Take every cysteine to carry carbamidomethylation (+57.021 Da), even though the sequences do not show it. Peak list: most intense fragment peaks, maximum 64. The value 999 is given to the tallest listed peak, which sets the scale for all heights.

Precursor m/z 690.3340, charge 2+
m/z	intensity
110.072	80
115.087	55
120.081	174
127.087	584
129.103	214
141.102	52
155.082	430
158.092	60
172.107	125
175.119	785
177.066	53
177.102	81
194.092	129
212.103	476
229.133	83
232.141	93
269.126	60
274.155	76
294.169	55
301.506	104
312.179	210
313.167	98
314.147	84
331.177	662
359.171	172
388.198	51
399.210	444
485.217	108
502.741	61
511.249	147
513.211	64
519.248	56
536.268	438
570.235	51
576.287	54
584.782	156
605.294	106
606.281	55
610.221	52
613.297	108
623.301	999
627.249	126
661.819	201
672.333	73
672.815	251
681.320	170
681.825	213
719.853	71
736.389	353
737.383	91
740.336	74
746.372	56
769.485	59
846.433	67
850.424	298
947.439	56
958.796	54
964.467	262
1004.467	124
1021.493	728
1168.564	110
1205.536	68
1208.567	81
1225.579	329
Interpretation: GPGFGNNISHSHR (almost certain)
Modified residues: none; Chemical formula: C58H86N22O18; Calculated monoisotopic mass: 1378.6490 Da; Error: +3.2 ppm; Explained intensity: 81%; Bonds covered: 12 of 12; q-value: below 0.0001; From protein: Large ribosomal subunit protein bL28 (rpmB, A0ABY6ICA8); Protein's organism: Streptomyces peucetius; Measured neutral mass: 1378.653 Da; Residues whose order the peaks leave open: none
Annotation:
ion	m/z
immonium H	110.072
immonium F	120.081
a2	127.087
b2	155.082
y1-NH3	158.092
y1	175.119
b3-H2O	194.092
b3	212.103
y2-H2O	294.169
y2	312.179
a4	331.177
b4	359.171
y3	399.210
y9-NH3^2	502.741
y9^2	511.249
b6-NH3	513.211
y4-NH3	519.248
y4	536.268
y10^2	584.782
y5-H2O	605.294
y5-NH3	606.281
y11^2	613.297
y5	623.301
b7-NH3	627.249
y12^2	661.819
parent-H2O^2	681.320
parent-NH3^2	681.825
y6	736.389
b8-NH3	740.336
y7	850.424
y8-NH3	947.439
y8	964.467
y9-NH3	1004.467
y9	1021.493
y10	1168.564
b12	1205.536
y11-NH3	1208.567
y11	1225.579

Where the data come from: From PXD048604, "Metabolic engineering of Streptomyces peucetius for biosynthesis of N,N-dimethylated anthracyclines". Biological source: Streptomyces peucetius subsp. caesius. The protease used was trypsin. The instrument in this experiment was Q Exactive HF; ions were fragmented by HCD.